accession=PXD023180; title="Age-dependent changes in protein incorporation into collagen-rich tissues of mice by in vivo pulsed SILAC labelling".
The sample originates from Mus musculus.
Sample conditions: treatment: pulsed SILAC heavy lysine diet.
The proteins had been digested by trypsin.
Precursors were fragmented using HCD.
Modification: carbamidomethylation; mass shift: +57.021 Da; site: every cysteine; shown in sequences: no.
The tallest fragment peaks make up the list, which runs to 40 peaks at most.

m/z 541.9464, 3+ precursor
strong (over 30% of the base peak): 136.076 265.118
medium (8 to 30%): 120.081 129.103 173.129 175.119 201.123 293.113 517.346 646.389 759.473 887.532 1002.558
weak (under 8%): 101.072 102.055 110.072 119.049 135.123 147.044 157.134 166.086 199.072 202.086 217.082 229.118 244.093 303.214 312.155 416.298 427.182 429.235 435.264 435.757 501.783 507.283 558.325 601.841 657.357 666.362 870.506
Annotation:
- y1, 175.12
- y2, 303.21
- y3, 416.30
- y4, 517.35
- y5, 646.39
- y6, 759.47
- y7, 887.53
- y8, 1002.56
- y8++, 501.78
- y9++, 558.33
- y10++, 601.84
- y11++, 666.36
- b2, 293.11
- y7-NH3, 870.51
- y7-H2O++, 435.26
- y7-NH3++, 435.76
- y11-H2O++, 657.36
- a2, 265.12
- internal SL-CO, 173.13
- internal ES-H2O, 199.07
- internal SL, 201.12
- internal ES, 217.08
- internal LD, 229.12
- internal DQ, 244.09
- Q immonium, 101.07
- E immonium, 102.06
- Y immonium, 136.08
Candidates, best first:
1) YEESLDQLETLKR | 0.99
Elemental formula: C70H114N18O26; Monoisotopic mass: 1622.8152 Da; Mass error: +1.4 ppm; Bond coverage: 11 of 12; Cleavage: one end was not made by the enzyme; Order not fixed by the main ion series: Y1-E2